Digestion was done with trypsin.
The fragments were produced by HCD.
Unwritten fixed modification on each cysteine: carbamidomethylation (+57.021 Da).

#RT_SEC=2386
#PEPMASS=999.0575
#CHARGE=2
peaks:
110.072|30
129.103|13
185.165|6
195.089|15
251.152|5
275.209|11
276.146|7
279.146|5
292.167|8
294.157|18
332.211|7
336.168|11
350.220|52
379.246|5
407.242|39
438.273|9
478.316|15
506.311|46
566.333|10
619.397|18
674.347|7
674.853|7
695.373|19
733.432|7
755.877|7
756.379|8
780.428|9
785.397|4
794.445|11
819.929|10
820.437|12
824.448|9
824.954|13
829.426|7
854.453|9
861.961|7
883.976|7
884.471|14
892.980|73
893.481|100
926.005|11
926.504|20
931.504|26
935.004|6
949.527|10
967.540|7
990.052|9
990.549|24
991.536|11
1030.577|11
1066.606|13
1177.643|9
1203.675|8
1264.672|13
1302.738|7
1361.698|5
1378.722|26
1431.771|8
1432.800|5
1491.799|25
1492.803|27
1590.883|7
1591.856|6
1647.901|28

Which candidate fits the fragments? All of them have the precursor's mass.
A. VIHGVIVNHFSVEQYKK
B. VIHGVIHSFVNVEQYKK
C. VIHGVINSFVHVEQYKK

(C)
The matched b and y ions number 22 for A, 23 for B and 29 for C.

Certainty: confident, 99%
Explained peaks: 893.481 [y15++ M+1], 892.980 [y15++], 350.220 [b3+], 506.311 [b5+], 407.242 [b4+], 110.072 [H immonium], 1647.901 [y14+], 1492.803 [y12+ M+1], 1378.722 [y11+], 931.504 [y7+], 1491.799 [y12+], 990.549 [precursor-NH3++], 926.504 [b16++ M+1], 695.373 [y5+], 619.397 [b6+], 294.157 [internal HGV], 478.316 [a5+], 195.089 [internal HG], 884.471 [y15-NH3++], 1066.606 [b10+], 824.954 [y14++ M+1], 1264.672 [y10+], 129.103 [y1-H2O+], 794.445 [y6+], 926.005 [b16++], 1030.577 [y8+], 275.209 [y2+], 949.527 [y16++], 566.333 [y4+], 1177.643 [y9+], 824.448 [y14++], 780.428 [b14++], 438.273 [y3+], 990.052 [precursor-H2O++], 292.167 [internal YK], 1203.675 [b11+], 1431.771 [b13+], 861.961 [b15++], 733.432 [b7+], 883.976 [y15-H2O++], 332.211 [b3-H2O+], 1302.738 [b12+], 1590.883 [y13+], 967.540 [b9+], 185.165 [a2+], 379.246 [a4+], 251.152 [internal IH], 1361.698 [y11-NH3+]